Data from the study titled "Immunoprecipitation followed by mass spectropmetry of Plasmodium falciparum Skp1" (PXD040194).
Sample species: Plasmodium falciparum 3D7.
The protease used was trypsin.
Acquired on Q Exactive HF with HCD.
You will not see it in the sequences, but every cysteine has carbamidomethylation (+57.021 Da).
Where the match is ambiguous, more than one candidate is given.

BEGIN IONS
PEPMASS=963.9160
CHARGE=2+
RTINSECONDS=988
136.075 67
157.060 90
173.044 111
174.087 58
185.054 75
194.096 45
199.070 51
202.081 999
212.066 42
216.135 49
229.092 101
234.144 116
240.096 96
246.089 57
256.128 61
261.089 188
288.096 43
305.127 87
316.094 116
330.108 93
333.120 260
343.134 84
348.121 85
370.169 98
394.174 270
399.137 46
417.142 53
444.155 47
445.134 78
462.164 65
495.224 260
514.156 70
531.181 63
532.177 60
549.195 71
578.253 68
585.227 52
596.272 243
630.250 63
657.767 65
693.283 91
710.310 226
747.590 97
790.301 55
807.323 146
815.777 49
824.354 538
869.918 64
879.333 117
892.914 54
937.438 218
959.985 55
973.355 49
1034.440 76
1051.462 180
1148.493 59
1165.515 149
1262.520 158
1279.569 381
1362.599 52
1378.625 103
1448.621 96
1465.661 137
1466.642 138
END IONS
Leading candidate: SNMESVNNNINNTTCSK
P(correct): 0.99
Modified residues: only the fixed ones | Chemical formula: C73H123N25O32S2 | Explained intensity: 74% | Cleavages seen: 13 of 16 | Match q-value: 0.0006 | Protein's organism: Plasmodium falciparum | Measured neutral mass: 1925.817 Da | Order not fixed by the main ion series: S1-N2, S16-K17
Assigned peaks:
a2: 174.087
b2-NH3: 185.054
b2: 202.081
y2-H2O: 216.135
int. NN: 229.092
y2: 234.144
int. NM: 246.089
int. ME: 261.089
a3: 305.127
b3-NH3: 316.094
int. MES-H2O: 330.108
b3: 333.120
int. NNN: 343.134
int. MES: 348.121
y3: 394.174
b4-H2O: 444.155
b4-NH3: 445.134
b4: 462.164
y4: 495.224
b5-H2O: 531.181
b5: 549.195
y5-H2O: 578.253
y5: 596.272
b6-H2O: 630.250
y6-NH3: 693.283
y6: 710.310
y7-NH3: 807.323
y7: 824.354
y8: 937.438
b9-NH3: 973.355
y9-NH3: 1034.440
y10-NH3: 1148.493
y10: 1165.515
y11: 1279.569
y12: 1378.625
y13-NH3: 1448.621
y13: 1465.661